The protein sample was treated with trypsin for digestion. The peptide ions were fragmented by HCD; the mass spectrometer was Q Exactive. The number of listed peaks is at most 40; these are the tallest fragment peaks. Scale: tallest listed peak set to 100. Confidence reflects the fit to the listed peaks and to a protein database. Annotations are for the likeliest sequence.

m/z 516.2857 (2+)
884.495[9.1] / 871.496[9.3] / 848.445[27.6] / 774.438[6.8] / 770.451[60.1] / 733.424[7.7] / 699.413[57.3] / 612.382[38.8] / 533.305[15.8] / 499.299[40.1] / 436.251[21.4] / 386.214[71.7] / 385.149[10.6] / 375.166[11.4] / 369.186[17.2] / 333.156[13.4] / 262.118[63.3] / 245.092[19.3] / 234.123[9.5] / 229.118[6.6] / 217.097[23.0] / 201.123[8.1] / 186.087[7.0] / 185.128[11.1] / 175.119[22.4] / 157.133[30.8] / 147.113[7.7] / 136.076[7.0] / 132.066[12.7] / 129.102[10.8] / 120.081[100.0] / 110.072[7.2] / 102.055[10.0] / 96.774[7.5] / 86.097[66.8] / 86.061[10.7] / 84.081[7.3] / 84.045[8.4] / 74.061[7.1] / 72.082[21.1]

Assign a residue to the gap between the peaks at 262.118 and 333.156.
The two peaks differ by 71.038; this matches alanine (A), residue mass 71.037.

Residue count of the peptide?
9 residues in total.

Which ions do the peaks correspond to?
{"immonium L/I": 86.10, "immonium F": 120.08, "y1": 175.12, "internal NA": 186.09, "internal SL": 201.12, "a2": 234.12, "b2-NH3": 245.09, "b2": 262.12, "b3": 333.16, "y3-NH3": 369.19, "y3": 386.21, "y4": 499.30, "y5": 612.38, "y6": 699.41, "y7": 770.45, "y8": 884.50}

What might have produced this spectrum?
* FNASLIPNR (0.99)

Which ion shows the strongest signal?
The ion observed at m/z 120.081 is immonium F. It represents the immonium ion of phenylalanine.

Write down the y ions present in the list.
y1, y3, y4, y5, y6, y7 and y8.

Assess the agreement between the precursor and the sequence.
Against the calculated m/z of 516.2853, the error is +0.8 ppm.